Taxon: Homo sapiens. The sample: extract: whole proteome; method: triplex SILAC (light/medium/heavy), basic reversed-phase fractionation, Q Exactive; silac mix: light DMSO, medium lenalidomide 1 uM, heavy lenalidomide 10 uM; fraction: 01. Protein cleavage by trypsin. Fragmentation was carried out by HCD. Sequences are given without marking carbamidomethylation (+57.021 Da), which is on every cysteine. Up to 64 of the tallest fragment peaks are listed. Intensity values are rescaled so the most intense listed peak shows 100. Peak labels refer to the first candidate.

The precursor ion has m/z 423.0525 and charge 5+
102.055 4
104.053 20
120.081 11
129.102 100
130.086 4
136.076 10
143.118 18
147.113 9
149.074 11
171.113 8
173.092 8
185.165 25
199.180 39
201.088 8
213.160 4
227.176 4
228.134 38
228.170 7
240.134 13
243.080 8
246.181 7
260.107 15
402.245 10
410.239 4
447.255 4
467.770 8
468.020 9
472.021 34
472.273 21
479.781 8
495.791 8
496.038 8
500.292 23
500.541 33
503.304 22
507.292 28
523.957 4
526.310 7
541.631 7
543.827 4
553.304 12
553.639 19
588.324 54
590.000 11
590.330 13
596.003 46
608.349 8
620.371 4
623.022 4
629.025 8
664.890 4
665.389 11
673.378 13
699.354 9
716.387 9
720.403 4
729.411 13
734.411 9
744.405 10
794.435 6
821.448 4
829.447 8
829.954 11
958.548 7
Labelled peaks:
102.06 → imm. E
129.10 → y(1)-H2O
130.09 → y(1)-NH3
147.11 → y(1)
199.18 → a(2)
227.18 → b(2)
228.17 → y(2)-H2O
246.18 → y(2)
479.78 → y(8) 2+
543.83 → y(9) 2+
553.30 → y(14) 3+
553.64 → y(14) 3+ M+1
596.00 → y(15) 3+
608.35 → y(10) 2+
629.03 → y(16) 3+
664.89 → y(11) 2+
716.39 → y(6)-NH3
720.40 → y(12)-H2O 2+
729.41 → y(12) 2+
829.45 → y(14) 2+
829.95 → y(14) 2+ M+1
958.55 → y(8)
Proposed peptide: LLVKAEELEKPKETEKVK
Conf.: almost certain, 99%
Modifications: none; Molecular formula: C95H167N23O30; Intensity explained: 37%; Bond coverage: 10 of 17; Protein: Craniofacial development protein 1 (CFDP1, Q9UEE9); Location: 147-164; Order not shown by the fragments: A5-E6, P11-K16